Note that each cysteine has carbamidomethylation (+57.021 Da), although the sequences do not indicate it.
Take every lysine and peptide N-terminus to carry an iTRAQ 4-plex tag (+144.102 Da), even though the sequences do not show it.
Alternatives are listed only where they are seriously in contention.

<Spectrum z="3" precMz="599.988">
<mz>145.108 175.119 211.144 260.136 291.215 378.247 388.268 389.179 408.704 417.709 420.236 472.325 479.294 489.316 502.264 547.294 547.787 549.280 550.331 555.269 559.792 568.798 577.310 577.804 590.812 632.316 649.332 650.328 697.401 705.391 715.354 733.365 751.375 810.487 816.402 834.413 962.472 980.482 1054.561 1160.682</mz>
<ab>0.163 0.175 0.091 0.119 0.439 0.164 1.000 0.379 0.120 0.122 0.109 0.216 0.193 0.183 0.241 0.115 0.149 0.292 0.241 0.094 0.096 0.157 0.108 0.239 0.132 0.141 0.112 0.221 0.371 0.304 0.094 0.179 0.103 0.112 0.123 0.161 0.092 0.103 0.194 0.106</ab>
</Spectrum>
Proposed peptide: FQETTTQISETPK 99%
Modified residues: only the fixed ones
Elemental formula: C73[13C]6H128N18[15N]2O27
Theoretical neutral mass: 1796.9400 Da
Matched intensity: 45%
Bonds covered: 9 of 12
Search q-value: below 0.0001
From protein: Leucine rich repeat containing 37 (Lrrc37, A2A9H6)
Location: 1265-1277
Precursor neutral mass: 1796.942 Da
Peak assignments: 145.108 (intact tag) | 291.215 (y1) | 388.268 (y2) | 420.236 (b2) | 489.316 (y3) | 549.280 (b3) | 632.316 (b4-H2O) | 650.328 (b4) | 705.391 (y5) | 733.365 (b5-H2O) | 751.375 (b5) | 834.413 (b6-H2O) | 962.472 (b7-H2O) | 980.482 (b7)

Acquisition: Sample species: Mus musculus. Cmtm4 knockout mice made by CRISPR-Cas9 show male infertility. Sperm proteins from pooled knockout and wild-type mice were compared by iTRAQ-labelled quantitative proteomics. The proteins were cleaved with trypsin. Instrument: Q Exactive.